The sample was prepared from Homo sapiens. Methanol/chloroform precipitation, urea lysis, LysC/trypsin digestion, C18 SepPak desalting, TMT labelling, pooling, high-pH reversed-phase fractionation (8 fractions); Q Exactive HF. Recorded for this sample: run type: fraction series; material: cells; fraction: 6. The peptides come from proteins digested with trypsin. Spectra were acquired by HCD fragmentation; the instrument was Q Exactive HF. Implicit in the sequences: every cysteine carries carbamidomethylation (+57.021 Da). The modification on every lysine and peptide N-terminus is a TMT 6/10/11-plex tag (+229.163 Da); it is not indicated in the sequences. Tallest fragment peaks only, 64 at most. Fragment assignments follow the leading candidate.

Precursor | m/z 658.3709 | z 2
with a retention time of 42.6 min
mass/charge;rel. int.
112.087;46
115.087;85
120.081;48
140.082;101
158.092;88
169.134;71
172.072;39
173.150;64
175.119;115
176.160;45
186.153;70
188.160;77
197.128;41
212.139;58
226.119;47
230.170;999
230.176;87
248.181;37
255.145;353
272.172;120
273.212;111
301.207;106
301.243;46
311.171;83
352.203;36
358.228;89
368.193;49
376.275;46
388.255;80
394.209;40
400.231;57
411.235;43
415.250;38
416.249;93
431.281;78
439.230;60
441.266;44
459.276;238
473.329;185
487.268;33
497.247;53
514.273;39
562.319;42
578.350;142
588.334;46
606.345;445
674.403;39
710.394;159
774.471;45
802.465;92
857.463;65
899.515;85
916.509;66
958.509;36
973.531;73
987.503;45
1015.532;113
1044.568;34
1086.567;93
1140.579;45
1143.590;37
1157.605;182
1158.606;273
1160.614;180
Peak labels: 175.119 is y1 +R, 272.172 is y2 +P, 400.231 is y4 +GA, 514.273 is y5 +N, 710.394 is y7 +PV, 857.463 is y8 +F, 958.509 is y9 +T, 1015.532 is y10 +G, 301.207 is b1 +A, 358.228 is b2 +G, 459.276 is b3 +T, 606.345 is b4 +F, 802.465 is b6 +PV, 916.509 is b7 +N, 973.531 is b8 +G, 1044.568 is b9 +A, 158.092 is y1-NH3, 255.145 is y2-NH3, 497.247 is y5-NH3, 441.266 is b3-H2O, 588.334 is b4-H2O, 273.212 is a1, 431.281 is a3, 578.350 is a4, 774.471 is a6, 169.134 is internal PV-CO, 172.072 is internal NG, 197.128 is internal PV, 226.119 is internal GAP, 311.171 is internal PVN, 368.193 is internal PVNG, 439.230 is internal PVNGA, 112.087 is Imm-R-NH3, 120.081 is Imm-F, 230.170 is whole tag
Call: AGTFPVNGAPR, secure
Elemental formula: C56[13C]4H95N16[15N]O16; Mass error: +1.9 ppm; Protein's organism: Homo sapiens; Residues whose order the peaks leave open: P5-V6